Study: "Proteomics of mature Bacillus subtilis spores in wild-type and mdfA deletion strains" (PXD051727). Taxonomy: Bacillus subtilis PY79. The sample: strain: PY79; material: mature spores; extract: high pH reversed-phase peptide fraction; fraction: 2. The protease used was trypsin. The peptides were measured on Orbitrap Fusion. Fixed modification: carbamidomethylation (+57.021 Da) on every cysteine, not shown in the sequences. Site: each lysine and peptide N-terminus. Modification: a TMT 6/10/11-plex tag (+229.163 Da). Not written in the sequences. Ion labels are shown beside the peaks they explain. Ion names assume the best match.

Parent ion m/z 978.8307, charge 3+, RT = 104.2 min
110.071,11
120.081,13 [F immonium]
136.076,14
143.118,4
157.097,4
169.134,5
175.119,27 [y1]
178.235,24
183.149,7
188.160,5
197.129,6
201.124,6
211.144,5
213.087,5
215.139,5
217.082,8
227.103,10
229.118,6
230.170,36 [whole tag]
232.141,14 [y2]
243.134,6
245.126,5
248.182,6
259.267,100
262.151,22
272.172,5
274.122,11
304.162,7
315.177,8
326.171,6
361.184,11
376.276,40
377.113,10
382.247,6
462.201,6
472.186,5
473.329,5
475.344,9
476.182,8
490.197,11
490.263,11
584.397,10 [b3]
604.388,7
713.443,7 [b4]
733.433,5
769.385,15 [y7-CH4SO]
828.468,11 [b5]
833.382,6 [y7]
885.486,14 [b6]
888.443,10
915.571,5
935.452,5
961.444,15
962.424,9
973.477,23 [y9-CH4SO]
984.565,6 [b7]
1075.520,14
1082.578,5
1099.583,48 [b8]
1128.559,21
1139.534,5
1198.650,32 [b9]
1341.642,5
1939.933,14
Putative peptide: LLQEN[+0.9840]GVN[+0.9840]VIGISEVTGFPEIM[+15.9949]DGR (highly likely)
PTMs: deamidation on N5, deamidation on N8 and oxidation on M22
Formula: C125[13C]4H209N30[15N]O44S
Cleavages seen: 10 of 24
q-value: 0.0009
From protein: Bifunctional purine biosynthesis protein (purH, A0A5P1XTW8)
Residues: 2-26
Organism: Bacillus subtilis
Order taken from the database: L1-Q3, I10-F18, P19-D23